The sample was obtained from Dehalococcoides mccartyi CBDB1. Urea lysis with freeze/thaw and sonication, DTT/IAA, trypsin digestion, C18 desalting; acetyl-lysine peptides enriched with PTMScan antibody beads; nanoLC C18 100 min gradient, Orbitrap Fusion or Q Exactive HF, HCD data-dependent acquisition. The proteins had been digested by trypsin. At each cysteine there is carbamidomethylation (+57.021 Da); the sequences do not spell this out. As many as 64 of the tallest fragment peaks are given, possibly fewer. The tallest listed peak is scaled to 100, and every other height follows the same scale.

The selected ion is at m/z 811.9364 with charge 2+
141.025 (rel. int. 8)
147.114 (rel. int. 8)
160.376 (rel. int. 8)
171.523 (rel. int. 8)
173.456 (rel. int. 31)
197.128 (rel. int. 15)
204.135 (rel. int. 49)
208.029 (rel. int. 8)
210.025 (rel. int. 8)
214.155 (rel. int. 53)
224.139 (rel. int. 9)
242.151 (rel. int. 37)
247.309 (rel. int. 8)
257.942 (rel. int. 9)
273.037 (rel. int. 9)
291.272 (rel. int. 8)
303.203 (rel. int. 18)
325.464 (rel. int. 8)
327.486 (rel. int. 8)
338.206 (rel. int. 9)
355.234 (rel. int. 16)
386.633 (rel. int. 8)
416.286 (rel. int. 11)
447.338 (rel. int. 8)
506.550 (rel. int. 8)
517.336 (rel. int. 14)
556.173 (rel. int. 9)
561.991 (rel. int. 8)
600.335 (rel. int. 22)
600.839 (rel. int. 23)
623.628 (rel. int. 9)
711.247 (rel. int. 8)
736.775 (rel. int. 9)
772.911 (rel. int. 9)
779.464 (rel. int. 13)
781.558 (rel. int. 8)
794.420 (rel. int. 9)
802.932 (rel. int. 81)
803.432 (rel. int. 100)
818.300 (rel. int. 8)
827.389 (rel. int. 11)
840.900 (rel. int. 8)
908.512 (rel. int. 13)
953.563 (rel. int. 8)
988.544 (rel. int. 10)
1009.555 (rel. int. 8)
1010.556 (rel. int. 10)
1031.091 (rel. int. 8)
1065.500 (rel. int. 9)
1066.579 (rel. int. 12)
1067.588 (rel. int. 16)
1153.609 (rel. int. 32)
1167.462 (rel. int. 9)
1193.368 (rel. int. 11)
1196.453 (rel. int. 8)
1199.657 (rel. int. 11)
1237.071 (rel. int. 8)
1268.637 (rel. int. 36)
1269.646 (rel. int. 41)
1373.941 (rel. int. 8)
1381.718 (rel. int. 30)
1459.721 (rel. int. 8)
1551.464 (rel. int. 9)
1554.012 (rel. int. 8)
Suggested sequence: QLIDSGTEYVTLVGK
Match confidence: confident, 99%
Mods: none
Formula: C72H119N17O25
Calculated mass: 1621.8563 Da
Explained intensity: 60%
Bonds covered: 12 of 14
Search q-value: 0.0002
Taxon: Dehalococcoides mccartyi
Precursor neutral mass: 1621.858 Da
Annotation: y1 = 147.114; y2 = 204.135; y3 = 303.203; y4 = 416.286; y5 = 517.336; y7 = 779.464; y8 = 908.512; y9 = 1009.555; y10 = 1066.579; y11 = 1153.609; y12 = 1268.637; y13 = 1381.718; b2 = 242.151; b3 = 355.234; b2-H2O = 224.139; b3-NH3 = 338.206; b14-NH3 = 1459.721; a2 = 214.155; parent-H2O++ = 802.932; parent-NH3++ = 803.432; y9 isotope = 1010.556; y10 isotope = 1067.588; y12 isotope = 1269.646